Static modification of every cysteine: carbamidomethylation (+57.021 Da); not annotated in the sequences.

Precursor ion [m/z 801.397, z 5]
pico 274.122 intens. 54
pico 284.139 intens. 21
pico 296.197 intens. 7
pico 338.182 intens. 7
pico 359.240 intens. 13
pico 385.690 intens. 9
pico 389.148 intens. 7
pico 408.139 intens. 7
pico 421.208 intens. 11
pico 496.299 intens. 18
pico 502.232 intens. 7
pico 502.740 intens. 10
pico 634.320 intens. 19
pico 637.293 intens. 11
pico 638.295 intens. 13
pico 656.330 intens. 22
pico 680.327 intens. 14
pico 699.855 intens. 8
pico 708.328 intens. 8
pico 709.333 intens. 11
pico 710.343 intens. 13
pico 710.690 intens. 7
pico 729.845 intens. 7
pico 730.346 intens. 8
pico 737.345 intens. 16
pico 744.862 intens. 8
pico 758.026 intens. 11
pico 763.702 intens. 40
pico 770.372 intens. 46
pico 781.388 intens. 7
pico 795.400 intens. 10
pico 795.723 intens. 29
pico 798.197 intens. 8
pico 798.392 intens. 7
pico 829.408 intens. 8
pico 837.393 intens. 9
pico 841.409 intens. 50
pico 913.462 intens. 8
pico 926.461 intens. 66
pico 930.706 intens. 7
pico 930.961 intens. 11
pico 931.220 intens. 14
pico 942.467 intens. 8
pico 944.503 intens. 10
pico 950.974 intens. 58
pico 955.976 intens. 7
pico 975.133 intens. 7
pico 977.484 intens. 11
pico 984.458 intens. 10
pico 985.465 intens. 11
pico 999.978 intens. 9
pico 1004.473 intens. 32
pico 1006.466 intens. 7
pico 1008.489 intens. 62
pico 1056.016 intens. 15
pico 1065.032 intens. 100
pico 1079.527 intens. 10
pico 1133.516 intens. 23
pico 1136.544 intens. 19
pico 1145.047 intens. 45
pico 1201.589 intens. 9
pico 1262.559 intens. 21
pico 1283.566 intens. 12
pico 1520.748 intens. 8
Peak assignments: {"274.122": "int LC", "284.139": "b2+", "359.240": "y3+", "385.690": "y6++", "389.148": "int CLD", "408.139": "int DYE", "421.208": "y7++", "496.299": "y4+", "502.232": "int LCLD", "502.740": "y8++", "634.320": "y16+++", "656.330": "y5+", "729.845": "y12++", "730.346": "y12++ isotope", "744.862": "b12++", "763.702": "y19+++", "770.372": "y6+", "841.409": "y7+", "913.462": "y15-H2O++", "942.467": "y16-NH3++", "950.974": "y16++", "999.978": "y17-NH3++", "1004.473": "y8+", "1008.489": "y17++", "1065.032": "y18++", "1133.516": "y9+", "1145.047": "y19++", "1201.589": "y20++", "1262.559": "y10+"}
Top candidate: PWAKNLNEKDYELLCLDGTRKPVEEYANCHLAR, 99%
Elemental formula: C175H272N50O54S2; Backbone bonds with an ion: 16 of 32; Protein: Serotransferrin (TF, P02787); Position in protein: 568-600; Organism: Homo sapiens; Precursor neutral mass: 4001.949 Da; Residues whose order the peaks leave open: P1-W2, A3-E12, G18-K21, P22-V23, L31-R33

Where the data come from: In terms of species, the sample is from Homo sapiens. Sample conditions: strain: primary adipose-derived stem cells; medium: StemPro E8 serum- and albumin-free medium; time: 24 h preconditioning; method: nanoUPLC C18 reversed phase, Q Exactive Plus, positive mode, label-free. The technique used to fragment the peptides was HCD.